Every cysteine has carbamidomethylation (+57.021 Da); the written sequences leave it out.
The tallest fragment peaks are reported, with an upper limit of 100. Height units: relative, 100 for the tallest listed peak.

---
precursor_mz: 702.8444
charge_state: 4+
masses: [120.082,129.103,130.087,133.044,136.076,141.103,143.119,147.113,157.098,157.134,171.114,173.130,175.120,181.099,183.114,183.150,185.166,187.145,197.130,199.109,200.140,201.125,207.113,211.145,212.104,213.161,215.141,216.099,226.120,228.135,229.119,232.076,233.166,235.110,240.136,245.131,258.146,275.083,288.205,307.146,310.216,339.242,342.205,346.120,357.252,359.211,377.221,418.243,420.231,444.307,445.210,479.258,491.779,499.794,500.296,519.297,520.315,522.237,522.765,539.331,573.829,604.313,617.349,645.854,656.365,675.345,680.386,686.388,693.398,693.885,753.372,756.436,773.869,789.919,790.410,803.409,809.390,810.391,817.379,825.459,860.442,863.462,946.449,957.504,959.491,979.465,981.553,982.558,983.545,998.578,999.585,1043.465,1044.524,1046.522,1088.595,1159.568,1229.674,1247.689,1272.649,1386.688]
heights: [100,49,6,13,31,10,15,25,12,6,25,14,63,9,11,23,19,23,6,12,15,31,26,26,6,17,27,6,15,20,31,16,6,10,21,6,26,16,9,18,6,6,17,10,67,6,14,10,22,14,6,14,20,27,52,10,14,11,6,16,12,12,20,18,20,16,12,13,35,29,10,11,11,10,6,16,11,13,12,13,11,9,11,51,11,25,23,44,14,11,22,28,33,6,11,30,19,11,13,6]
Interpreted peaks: 120.082 (Imm-F) | 957.504 (y(8)+) | 129.103 (y(1)-H2O+) | 1044.524 (y(9)+) | 1159.568 (y(10)+) | 215.141 (b(2)+) | 147.113 (y(1)+) | 187.145 (a(2)+) | 420.231 (y(3)+) | 656.365 (y(5)+) | 228.135 (AGV internal) | 307.146 (y(2)+) | 803.409 (y(6)+) | 479.258 (y(8)++) | 1272.649 (y(11)+) | 133.044 (Imm-C(cam)) | 860.442 (y(7)+) | 809.390 (y(14)++) | 773.869 (y(13)++) | 946.449 (b(9)-H2O+) | 519.297 (y(4)+) | 346.120 (ACN internal) | 197.130 (b(2)-H2O+) | 130.087 (y(1)-NH3+) | 522.765 (y(9)++) | 310.216 (b(3)-H2O+) | 216.099 (SAG internal) | 1386.688 (y(12)+)
Best match: LTLSFDEASAGVACNLDSPGFHVLCK
Est. probability: 99%
Other contenders: none
PTMs: only the fixed ones | Molecular formula: C122H190N32O40S2 | Calculated mass: 2807.3259 Da | Precursor mass error: +8.1 ppm | Explained intensity: 31% | Stretches of unproven order: L1-T2, L3-V12

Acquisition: Species of origin: Arabidopsis thaliana. Experimental condition: strain: Col-0; genotype: wild type; material: seedlings (cotyledons); treatment: lincomycin; time: 6 days after sowing; extract: soluble protein fraction. Enzymatic digestion was performed using trypsin. The instrument was Q Exactive.